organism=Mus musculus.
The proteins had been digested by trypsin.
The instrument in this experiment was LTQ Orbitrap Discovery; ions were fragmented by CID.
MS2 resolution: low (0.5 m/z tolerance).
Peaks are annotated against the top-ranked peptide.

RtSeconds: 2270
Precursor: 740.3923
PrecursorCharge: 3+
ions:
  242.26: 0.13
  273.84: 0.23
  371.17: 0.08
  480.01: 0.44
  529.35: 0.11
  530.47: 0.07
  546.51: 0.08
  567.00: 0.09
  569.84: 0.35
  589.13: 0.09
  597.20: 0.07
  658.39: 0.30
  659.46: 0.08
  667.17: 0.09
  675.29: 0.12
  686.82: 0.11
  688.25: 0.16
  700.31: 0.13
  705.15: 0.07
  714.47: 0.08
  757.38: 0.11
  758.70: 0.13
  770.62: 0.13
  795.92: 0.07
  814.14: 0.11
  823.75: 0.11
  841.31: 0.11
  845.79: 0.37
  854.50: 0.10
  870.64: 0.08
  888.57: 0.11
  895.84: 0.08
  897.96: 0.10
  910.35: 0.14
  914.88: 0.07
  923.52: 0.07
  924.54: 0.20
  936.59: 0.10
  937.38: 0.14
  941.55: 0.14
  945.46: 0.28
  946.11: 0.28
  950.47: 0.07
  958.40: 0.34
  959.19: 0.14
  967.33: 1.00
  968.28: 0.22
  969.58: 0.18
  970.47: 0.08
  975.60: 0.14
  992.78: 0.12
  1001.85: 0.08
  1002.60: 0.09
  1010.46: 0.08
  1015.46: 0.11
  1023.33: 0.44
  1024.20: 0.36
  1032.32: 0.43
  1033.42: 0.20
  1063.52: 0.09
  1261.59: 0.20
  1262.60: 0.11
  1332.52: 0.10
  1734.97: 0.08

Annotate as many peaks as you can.
546.51	y4
273.84	y4++
675.29	y5 +E
958.40	y8 +ALV
480.01	y8++
569.84	y14+++
975.60	y16++ +NE
1032.32	y17++ +L
770.62	b6
841.31	b7 +A
969.58	b8 +Q
567.00	b9++ +Y
1261.59	b10 +E
1332.52	b11 +A
667.17	b11++
945.46	b16++
1023.33	b17++ +R
529.35	y4-NH3
757.38	y6-NH3
870.64	y7-NH3
597.20	b5-NH3
714.47	b12-H2O++
242.26	a2
941.55	y8-NH3 or a8
970.47	b8 isotope
1262.60	b10 isotope

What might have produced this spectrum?
(cam)-VLNETRAQYEALVETNRR
Assignment confidence: fairly confident, 90%

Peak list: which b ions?
b6, b7, b8, b9, b10, b11, b16 and b17.